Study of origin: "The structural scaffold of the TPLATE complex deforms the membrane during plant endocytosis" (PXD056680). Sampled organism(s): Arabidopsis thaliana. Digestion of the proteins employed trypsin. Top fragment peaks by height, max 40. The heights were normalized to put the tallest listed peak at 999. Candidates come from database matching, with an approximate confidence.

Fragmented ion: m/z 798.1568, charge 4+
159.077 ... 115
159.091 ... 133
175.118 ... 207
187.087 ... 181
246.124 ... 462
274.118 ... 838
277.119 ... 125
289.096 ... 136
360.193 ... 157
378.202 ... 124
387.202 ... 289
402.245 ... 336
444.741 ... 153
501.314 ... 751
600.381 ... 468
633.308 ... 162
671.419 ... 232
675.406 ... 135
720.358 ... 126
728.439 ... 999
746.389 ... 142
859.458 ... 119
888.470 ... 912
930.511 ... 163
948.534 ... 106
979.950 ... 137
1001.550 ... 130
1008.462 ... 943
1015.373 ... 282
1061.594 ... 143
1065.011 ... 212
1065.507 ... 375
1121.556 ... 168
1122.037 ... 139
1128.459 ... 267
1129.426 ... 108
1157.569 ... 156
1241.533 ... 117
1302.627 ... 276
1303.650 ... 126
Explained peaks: {"y1": 175.118, "y3": 402.245, "y4": 501.314, "y5": 600.381, "y6": 671.419, "y7": 728.439, "y8": 888.470, "y8²⁺": 444.741, "y9": 1001.550, "y13²⁺": 720.358, "y17²⁺": 979.950, "y18²⁺": 1008.462, "y19²⁺": 1065.011, "y20²⁺": 1121.556, "b2": 274.118, "b3": 387.202, "b9": 1061.594, "b5-H2O": 633.308, "b6-H2O": 746.389, "b8-H2O": 930.511, "a2": 246.124, "C[+57.0215]GA internal": 289.096, "LYT-H2O internal": 360.193, "LYT internal": 378.202, "immonium W": 159.091, "y19²⁺ isotope": 1065.507}
Peptide call: SWLYTLLALIGEQFDHGDEIC[+57.0215]GAVVNIR
Confidence: confident
Formula: C144H221N37O43S
Monoisotopic mass: 3188.5965 Da
Precursor mass error: +0.5 ppm
Cleavages seen: 15 of 27
Neutral mass: 3188.598 Da